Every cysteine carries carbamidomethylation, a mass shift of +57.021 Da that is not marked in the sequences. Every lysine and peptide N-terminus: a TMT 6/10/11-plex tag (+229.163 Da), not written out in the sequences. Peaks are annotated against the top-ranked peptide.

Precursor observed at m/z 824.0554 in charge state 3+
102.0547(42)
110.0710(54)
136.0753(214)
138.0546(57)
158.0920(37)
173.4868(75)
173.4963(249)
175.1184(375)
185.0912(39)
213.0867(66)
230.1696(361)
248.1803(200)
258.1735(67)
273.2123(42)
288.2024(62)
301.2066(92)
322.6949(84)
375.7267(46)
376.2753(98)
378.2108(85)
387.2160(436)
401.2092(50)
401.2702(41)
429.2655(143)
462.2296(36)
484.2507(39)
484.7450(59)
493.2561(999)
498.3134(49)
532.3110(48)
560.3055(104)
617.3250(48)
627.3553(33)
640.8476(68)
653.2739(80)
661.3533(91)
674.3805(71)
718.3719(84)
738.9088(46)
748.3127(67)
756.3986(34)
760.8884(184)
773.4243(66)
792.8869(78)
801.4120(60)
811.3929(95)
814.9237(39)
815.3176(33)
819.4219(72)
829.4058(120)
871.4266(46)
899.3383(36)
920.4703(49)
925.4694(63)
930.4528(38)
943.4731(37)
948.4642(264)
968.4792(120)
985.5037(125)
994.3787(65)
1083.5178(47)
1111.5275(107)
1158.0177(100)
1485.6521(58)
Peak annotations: [(493.26, "y_8++"), (387.22, "y_6++"), (175.12, "y_1"), (230.17, "intact tag"), (948.46, "b_7"), (136.08, "Imm-Y"), (429.27, "b_2"), (985.50, "y_8"), (968.48, "y_8-NH3"), (1111.53, "b_8"), (560.31, "b_3"), (301.21, "b_1"), (661.35, "b_4"), (378.21, "y_6-H2O++"), (718.37, "b_5"), (322.69, "y_5++"), (819.42, "b_6"), (258.17, "y_4++"), (213.09, "int. DP"), (773.42, "y_6"), (801.41, "b_6-H2O"), (484.75, "y_8-NH3++"), (1485.65, "b_11"), (920.47, "a_7"), (498.31, "y_4-NH3"), (532.31, "a_3"), (871.43, "y_7-NH3"), (102.05, "Imm-E"), (273.21, "a_1"), (401.27, "a_2"), (185.09, "int. DP-CO"), (484.25, "y_8-H2O++"), (930.45, "b_7-H2O"), (158.09, "y_1-NH3"), (756.40, "y_6-NH3"), (627.36, "y_5-NH3")]
Top hit: AQMTGTEYMQDPDEEALRR (confidence 99%)
Modified residues: only the fixed ones | Monoisotopic mass: 2469.1467 Da | Share of listed intensity explained: 68% | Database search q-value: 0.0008 | Measured neutral mass: 2469.144 Da | Stretches of unproven order: M9-D11, P12-D13, A16-R18

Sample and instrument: The sample material stems from Sus scrofa domesticus. Sample conditions: strain: Large White; material: myocardial tissue. The digesting enzyme was trypsin. The mass spectrometer used was Orbitrap Fusion, with HCD as the fragmentation method.